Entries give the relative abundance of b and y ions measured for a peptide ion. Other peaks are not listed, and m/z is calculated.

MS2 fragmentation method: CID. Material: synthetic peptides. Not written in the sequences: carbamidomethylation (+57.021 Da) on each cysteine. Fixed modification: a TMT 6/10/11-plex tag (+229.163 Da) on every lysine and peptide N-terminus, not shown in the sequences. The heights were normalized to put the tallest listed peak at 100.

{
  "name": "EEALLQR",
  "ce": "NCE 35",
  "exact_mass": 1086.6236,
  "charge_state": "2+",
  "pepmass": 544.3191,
  "ms2": [[175.119, 16, "y1"], [303.178, 3, "y2"], [359.213, 17, "b1"], [416.262, 5, "y3"], [488.255, 36, "b2"], [529.346, 6, "y4"], [559.292, 34, "b3"], [600.383, 42, "y5"], [672.377, 100, "b4"], [729.425, 29, "y6"], [785.461, 67, "b5"], [913.519, 43, "b6"]]
}

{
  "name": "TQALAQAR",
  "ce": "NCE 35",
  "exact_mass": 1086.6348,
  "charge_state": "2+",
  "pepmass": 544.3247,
  "ms2": [[175.119, 31, "y1"], [246.156, 9, "y2"], [331.218, 36, "b1"], [374.215, 13, "y3"], [445.252, 26, "y4"], [459.276, 32, "b2"], [530.314, 90, "b3"], [558.336, 24, "y5"], [629.373, 39, "y6"], [643.398, 100, "b4"], [714.435, 84, "b5"], [757.432, 78, "y7"], [842.493, 91, "b6"], [913.530, 69, "b7"]]
}

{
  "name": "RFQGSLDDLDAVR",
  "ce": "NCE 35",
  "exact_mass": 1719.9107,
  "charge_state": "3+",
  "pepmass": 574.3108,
  "ms2": [[175.119, 5, "y1"], [230.629, 1, "y4^2"], [267.173, 1, "b2^2"], [274.187, 1, "y2"], [344.685, 2, "y6^2"], [345.224, 35, "y3"], [386.271, 3, "b1"], [402.198, 2, "y7^2"], [403.230, 4, "b5^2"], [460.251, 10, "y4"], [502.256, 5, "y9^2"], [517.285, 69, "b7^2"], [530.767, 12, "y10^2"], [533.340, 14, "b2"], [631.341, 4, "b9^2"], [661.398, 2, "b3"], [688.854, 100, "b10^2"], [718.420, 2, "b4"], [724.373, 28, "b11^2"], [773.907, 11, "b12^2"], [803.389, 8, "y7"], [805.452, 3, "b5"], [916.473, 2, "y8"], [918.536, 3, "b6"]]
}

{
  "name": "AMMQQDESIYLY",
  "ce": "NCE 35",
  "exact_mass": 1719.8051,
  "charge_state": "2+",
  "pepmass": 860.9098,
  "ms2": [[295.165, 8, "y2"], [458.229, 32, "y3"], [691.347, 4, "b4"], [819.405, 8, "b5"], [1063.475, 12, "b7"], [1150.507, 12, "b8"], [1263.591, 100, "b9"], [1426.654, 24, "b10"]]
}

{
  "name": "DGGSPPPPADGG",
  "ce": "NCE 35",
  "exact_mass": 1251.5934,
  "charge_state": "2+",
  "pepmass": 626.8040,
  "ms2": [[248.088, 2, "y3"], [345.197, 2, "b1"], [402.219, 1, "b2"], [416.178, 4, "y5"], [459.240, 3, "b3"], [513.230, 9, "y6"], [546.272, 100, "b4"], [610.283, 16, "y7"], [643.325, 11, "b5"], [707.336, 78, "y8"], [740.378, 10, "b6"], [794.368, 2, "y9"], [837.430, 5, "b7"], [1005.520, 7, "b9"]]
}

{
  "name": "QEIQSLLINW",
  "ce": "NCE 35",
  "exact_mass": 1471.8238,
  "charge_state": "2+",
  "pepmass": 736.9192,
  "ms2": [[319.140, 48, "y2"], [432.224, 17, "y3"], [487.271, 2, "b2"], [545.308, 18, "y4"], [600.355, 9, "b3"], [658.392, 4, "y5"], [745.424, 2, "y6"], [815.446, 5, "b5"], [873.483, 4, "y7"], [928.530, 46, "b6"], [1041.614, 53, "b7"], [1154.698, 100, "b8"], [1268.741, 4, "b9"]]
}

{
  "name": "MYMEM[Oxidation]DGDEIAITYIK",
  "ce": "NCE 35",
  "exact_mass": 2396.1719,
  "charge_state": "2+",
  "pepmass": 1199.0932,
  "ms2": [[361.211, 6, "b1"], [376.276, 35, "y1"], [489.360, 20, "y2"], [524.274, 18, "b2"], [652.423, 29, "y3"], [655.315, 13, "b3"], [733.901, 3, "y11^2"], [753.471, 69, "y4"], [784.357, 26, "b4"], [807.418, 11, "y12^2"], [866.555, 24, "y5"], [871.940, 1, "y13^2"], [931.393, 11, "b5"], [937.592, 48, "y6"], [1018.992, 4, "y15^2"], [1046.419, 69, "b6"], [1050.676, 23, "y7"], [1103.441, 7, "b7"], [1179.719, 44, "y8"], [1218.468, 27, "b8"], [1294.746, 5, "y9"], [1347.510, 16, "b9"], [1351.767, 100, "y10"], [1460.594, 19, "b10"], [1466.794, 11, "y11"], [1531.632, 17, "b11"], [1613.829, 4, "y12"], [1644.716, 20, "b12"], [1742.872, 3, "y13"], [1745.763, 5, "b13"], [1873.912, 3, "y14"], [1908.827, 3, "b14"]]
}

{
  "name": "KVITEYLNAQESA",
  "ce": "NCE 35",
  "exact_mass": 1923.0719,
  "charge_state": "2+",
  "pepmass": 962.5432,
  "ms2": [[434.188, 1, "y4"], [587.428, 6, "b1"], [596.871, 12, "b6^2"], [619.268, 2, "y6"], [653.413, 18, "b7^2"], [686.497, 5, "b2"], [710.434, 42, "b8^2"], [732.352, 4, "y7"], [745.953, 44, "b9^2"], [799.581, 10, "b3"], [809.982, 65, "b10^2"], [874.503, 100, "b11^2"], [895.416, 4, "y8"], [900.628, 8, "b4"], [918.019, 51, "b12^2"], [1029.671, 13, "b5"], [1192.734, 12, "b6"], [1305.818, 18, "b7"], [1419.861, 8, "b8"], [1490.898, 10, "b9"], [1618.957, 1, "b10"]]
}

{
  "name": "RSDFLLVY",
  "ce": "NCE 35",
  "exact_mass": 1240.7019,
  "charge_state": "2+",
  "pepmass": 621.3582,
  "ms2": [[281.150, 3, "y2"], [368.203, 3, "b4^2"], [424.745, 13, "b5^2"], [473.303, 3, "b2"], [481.287, 73, "b6^2"], [530.821, 100, "b7^2"], [588.330, 9, "b3"], [735.399, 1, "b4"], [848.483, 6, "b5"], [961.567, 19, "b6"], [1060.635, 4, "b7"]]
}

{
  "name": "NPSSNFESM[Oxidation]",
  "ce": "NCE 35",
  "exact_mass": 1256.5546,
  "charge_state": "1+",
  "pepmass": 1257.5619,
  "ms2": [[441.266, 1, "b2"], [528.298, 8, "b3"], [615.330, 10, "b4"], [729.373, 26, "b5"], [730.271, 2, "y6"], [876.441, 39, "b6"], [914.356, 59, "y8"], [1005.484, 100, "b7"], [1092.516, 66, "b8"]]
}

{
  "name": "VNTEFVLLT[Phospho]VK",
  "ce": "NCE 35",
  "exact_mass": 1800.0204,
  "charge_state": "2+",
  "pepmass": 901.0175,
  "ms2": [[329.239, 11, "b1"], [376.276, 68, "y1"], [441.767, 3, "y5^2"], [443.282, 10, "b2"], [475.344, 100, "y2"], [544.329, 8, "b3"], [629.357, 4, "y8^2"], [656.358, 12, "y3"], [673.372, 39, "b4"], [679.880, 3, "y9^2"], [736.902, 7, "y10^2"], [769.442, 11, "y4"], [820.440, 39, "b5"], [882.526, 47, "y5"], [919.509, 56, "b6"], [981.595, 9, "y6"], [1032.593, 58, "b7"], [1128.663, 14, "y7"], [1145.677, 59, "b8"], [1257.706, 4, "y8"], [1326.691, 4, "b9"], [1358.753, 4, "y9"], [1425.759, 3, "b10"], [1472.796, 6, "y10"]]
}

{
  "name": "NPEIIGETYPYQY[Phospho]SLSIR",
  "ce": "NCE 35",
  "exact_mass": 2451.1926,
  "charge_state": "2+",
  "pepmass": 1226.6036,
  "ms2": [[344.213, 8, "b1"], [375.235, 3, "y3"], [441.266, 3, "b2"], [488.319, 3, "y4"], [570.308, 53, "b3"], [575.351, 6, "y5"], [603.781, 1, "y9^2"], [683.393, 58, "b4"], [685.313, 4, "y10^2"], [735.837, 1, "y11^2"], [796.477, 65, "b5"], [800.358, 3, "y12^2"], [818.381, 9, "y6"], [828.869, 13, "y13^2"], [853.498, 19, "b6"], [885.411, 4, "y14^2"], [941.953, 4, "y15^2"], [946.439, 6, "y7"], [982.541, 41, "b7"], [1006.474, 5, "y16^2"], [1055.001, 10, "y17^2"], [1083.588, 43, "b8"], [1109.503, 14, "y8"], [1206.555, 100, "y9"], [1246.652, 27, "b9"], [1343.704, 4, "b10"], [1369.619, 30, "y10"], [1470.667, 38, "y11"], [1506.768, 7, "b11"], [1599.709, 4, "y12"], [1634.826, 5, "b12"], [1656.731, 66, "y13"], [1769.815, 36, "y14"], [1877.856, 3, "b13"], [1882.899, 13, "y15"], [1964.888, 1, "b14"]]
}

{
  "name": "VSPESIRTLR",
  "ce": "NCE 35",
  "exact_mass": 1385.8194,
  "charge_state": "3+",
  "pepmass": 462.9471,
  "ms2": [[175.119, 8, "y1"], [288.203, 2, "y2"], [329.239, 8, "b1"], [373.238, 100, "y6^2"], [389.251, 10, "y3"], [416.271, 23, "b2"], [437.759, 1, "y7^2"], [486.285, 7, "y8^2"], [499.795, 6, "b7^2"], [529.801, 14, "y9^2"], [550.319, 9, "b8^2"], [606.861, 29, "b9^2"], [642.366, 40, "b4"], [729.398, 13, "b5"], [842.482, 1, "b6"]]
}